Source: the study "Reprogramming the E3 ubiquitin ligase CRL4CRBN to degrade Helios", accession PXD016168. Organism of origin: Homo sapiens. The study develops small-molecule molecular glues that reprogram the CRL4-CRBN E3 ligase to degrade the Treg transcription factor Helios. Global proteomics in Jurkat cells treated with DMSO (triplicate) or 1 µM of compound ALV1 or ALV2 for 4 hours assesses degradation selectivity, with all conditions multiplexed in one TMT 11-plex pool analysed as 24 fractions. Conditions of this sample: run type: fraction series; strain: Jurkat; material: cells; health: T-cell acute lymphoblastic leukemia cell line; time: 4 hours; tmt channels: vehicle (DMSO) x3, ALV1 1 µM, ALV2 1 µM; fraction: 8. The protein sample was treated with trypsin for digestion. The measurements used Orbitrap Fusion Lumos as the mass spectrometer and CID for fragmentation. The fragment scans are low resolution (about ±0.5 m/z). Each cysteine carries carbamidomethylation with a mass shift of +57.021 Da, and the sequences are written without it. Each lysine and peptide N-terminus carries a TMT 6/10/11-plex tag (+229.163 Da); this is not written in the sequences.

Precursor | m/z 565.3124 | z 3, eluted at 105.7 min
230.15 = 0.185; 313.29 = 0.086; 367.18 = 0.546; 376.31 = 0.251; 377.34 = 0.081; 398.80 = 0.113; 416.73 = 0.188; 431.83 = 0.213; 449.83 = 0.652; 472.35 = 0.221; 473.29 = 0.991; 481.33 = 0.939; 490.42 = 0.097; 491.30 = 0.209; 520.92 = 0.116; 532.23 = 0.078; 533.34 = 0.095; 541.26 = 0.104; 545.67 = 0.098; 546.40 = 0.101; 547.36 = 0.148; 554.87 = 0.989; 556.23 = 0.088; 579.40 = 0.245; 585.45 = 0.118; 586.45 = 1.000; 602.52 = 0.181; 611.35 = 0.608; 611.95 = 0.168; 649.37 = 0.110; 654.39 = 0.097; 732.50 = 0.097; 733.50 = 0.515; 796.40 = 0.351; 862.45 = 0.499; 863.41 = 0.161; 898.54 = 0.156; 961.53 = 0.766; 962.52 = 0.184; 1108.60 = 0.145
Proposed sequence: YGEPGEVFIN(-17.03)K (favoured)
Matched peaks: 367.18 = b5++, 376.31 = y1+, 377.34 = y1+ iso1, 416.73 = y5++, 431.83 = b6++, 472.35 = b7-H2O++ or y6-H2O++, 473.29 = y2+, 481.33 = y6++ or b7++, 554.87 = b8++, 579.40 = b3+, 586.45 = y3+, 602.52 = b9-H2O++, 611.35 = b9++, 733.50 = y4+, 862.45 = b6+, 863.41 = b6+ iso1, 961.53 = b7+ or y6+, 1108.60 = b8+